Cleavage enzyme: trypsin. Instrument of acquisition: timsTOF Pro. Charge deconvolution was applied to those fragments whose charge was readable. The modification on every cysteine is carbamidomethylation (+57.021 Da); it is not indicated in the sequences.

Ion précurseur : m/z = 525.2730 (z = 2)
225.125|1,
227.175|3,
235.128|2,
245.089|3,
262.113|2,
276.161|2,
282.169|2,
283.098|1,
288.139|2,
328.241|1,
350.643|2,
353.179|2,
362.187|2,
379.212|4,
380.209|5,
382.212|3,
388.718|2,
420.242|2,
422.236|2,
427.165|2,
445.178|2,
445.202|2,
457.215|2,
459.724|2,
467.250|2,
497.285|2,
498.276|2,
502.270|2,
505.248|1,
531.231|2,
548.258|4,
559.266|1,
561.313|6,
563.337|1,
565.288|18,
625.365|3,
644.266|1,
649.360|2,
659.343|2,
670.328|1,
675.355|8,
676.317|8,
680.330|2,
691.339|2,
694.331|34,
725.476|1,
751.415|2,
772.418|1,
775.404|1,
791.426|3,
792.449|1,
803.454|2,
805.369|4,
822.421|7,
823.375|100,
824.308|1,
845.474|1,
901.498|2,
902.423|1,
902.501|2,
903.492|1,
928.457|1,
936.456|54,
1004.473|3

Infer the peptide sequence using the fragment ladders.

At charge 2+, a precursor m/z of 525.2730 gives a neutral mass of 1048.531 Da.

y ions read from the C-terminal end; the starting point is water plus a proton (19.018):
y 379.212: +360.194 = an unassigned stretch
y 565.288: +186.076 = W
y 694.331: +129.043 = E
y 823.375: +129.044 = E
y 936.456: +113.081 = L/I
From the end of the y ladder to the whole peptide (MH+): 113.08 = L/I

That gives LLEEW{360.194}; these steps do not settle the rest. L = Leu or Ile.

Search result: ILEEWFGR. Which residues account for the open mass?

Gap 360.194 -> FGR (360.191)
The peptide's calculated mass is 1048.534 Da.

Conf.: 99%
Fragment matches:
b2	227.175
y3-NH3	362.187
y3	379.212
y7-H2O²⁺	459.724
b4-H2O	467.250
y4-NH3	548.258
y4	565.288
y5-H2O	676.317
y5	694.331
y6-H2O	805.369
y6	823.375
y7	936.456